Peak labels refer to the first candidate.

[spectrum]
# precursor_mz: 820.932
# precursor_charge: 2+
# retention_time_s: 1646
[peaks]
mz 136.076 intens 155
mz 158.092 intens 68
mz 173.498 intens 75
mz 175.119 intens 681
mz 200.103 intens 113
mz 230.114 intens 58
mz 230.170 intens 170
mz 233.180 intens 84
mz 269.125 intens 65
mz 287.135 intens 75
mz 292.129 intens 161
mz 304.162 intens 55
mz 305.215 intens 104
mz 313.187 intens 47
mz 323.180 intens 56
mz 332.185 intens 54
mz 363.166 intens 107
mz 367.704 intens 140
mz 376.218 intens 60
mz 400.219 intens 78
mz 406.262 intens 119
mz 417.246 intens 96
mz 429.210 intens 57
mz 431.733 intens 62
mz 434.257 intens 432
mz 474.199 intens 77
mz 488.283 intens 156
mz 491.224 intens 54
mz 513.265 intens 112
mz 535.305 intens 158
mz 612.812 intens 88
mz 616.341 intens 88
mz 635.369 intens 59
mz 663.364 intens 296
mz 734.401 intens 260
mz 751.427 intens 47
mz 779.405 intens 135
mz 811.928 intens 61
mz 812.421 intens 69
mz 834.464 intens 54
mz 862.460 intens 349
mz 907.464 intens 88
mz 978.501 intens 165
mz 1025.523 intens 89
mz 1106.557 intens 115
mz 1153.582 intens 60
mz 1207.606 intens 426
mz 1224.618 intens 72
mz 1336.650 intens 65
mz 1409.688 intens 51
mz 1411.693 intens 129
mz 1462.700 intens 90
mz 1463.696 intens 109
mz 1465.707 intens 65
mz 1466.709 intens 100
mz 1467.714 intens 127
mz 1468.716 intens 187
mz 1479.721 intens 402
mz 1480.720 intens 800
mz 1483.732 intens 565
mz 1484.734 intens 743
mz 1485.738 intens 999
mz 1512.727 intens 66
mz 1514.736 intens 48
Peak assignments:
y1	175.119
y2	304.162
y3	417.246
y4	488.283
y5	616.341
y6	779.405
y7	907.464
y8	978.501
y9	1106.557
y10	1207.606
b1	434.257
b2	535.305
b3	663.364
b4	734.401
b5	862.460
b6	1025.523
b7	1153.582
b8	1224.618
y1-NH3	158.092
y2-NH3	287.135
y3-NH3	400.219
a1	406.262
a3	635.369
a5	834.464
p-H2O 2+	811.928
p-NH3 2+	812.421
internal QA	200.103
internal TQ	230.114
internal QY	292.129
internal QAL	313.187
internal AQY	363.166
internal TQAQ	429.210
internal QAQY	491.224
immonium Y	136.076
whole tag	305.215
Plausible peptides:
1. [+304.2071]-ETQAQYQALER [99%]
PTMs: a TMTpro tag on the N-terminus; Molecular formula: C64[13C]7H114N18[15N]2O24; Intensity explained: 48%; Bonds covered: 10 of 10; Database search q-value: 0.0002; Neutral mass: 1639.849 Da; Order taken from the database: none

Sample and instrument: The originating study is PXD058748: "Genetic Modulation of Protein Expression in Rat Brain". The origin of the sample is Rattus norvegicus. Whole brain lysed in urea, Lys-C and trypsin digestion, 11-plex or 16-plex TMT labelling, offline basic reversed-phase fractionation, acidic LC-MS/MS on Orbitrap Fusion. Digested with trypsin. Fragmentation: HCD; instrument: Orbitrap Fusion.